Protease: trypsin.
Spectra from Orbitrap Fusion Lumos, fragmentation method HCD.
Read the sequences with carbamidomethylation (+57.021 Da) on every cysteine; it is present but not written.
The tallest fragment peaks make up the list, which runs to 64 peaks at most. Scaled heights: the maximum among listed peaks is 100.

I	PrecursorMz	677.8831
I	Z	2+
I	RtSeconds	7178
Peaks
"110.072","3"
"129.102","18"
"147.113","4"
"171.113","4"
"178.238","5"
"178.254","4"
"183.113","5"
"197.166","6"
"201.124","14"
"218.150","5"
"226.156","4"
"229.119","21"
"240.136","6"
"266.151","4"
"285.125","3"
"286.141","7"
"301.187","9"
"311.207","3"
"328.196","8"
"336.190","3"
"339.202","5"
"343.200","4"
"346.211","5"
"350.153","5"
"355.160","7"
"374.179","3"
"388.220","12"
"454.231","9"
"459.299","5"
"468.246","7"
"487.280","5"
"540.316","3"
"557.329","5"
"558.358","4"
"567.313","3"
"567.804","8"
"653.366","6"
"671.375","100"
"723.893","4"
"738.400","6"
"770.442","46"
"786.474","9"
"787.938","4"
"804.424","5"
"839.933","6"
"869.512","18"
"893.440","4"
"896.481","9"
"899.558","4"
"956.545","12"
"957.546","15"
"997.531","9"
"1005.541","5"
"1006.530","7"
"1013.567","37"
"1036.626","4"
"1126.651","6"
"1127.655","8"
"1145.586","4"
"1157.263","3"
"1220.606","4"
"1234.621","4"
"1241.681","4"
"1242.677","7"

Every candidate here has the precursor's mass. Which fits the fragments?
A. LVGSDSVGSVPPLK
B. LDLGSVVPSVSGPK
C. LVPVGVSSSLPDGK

B, peptide LDLGSVVPSVSGPK. b and y ions matched in the spectrum: 2 for A, 12 for B and 2 for C.

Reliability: 0.99
Annotated peaks: 671.375 -> y7 | 770.442 -> y8 | 1013.567 -> y11 | 229.119 -> b2 | 129.102 -> y1-H2O | 869.512 -> y9 | 201.124 -> a2 | 388.220 -> y4 | 956.545 -> y10 | 301.187 -> y3 | 1127.655 -> y12 isotope | 468.246 -> b5-H2O | 286.141 -> internal DLG | 1126.651 -> y12 | 653.366 -> y7-H2O | 171.113 -> internal LG | 226.156 -> y2-H2O | 147.113 -> y1 | 343.200 -> internal GSVV | 1241.681 -> y13 | 336.190 -> y7²⁺ | 567.313 -> b6-H2O
Probably mixed in: KIIADNNLDHIVEVIQAK (3+, m/z 678.38): 218.150 -> y2 | 346.211 -> y3 | 786.474 -> y7 | 899.558 -> y8 | 997.531 -> b9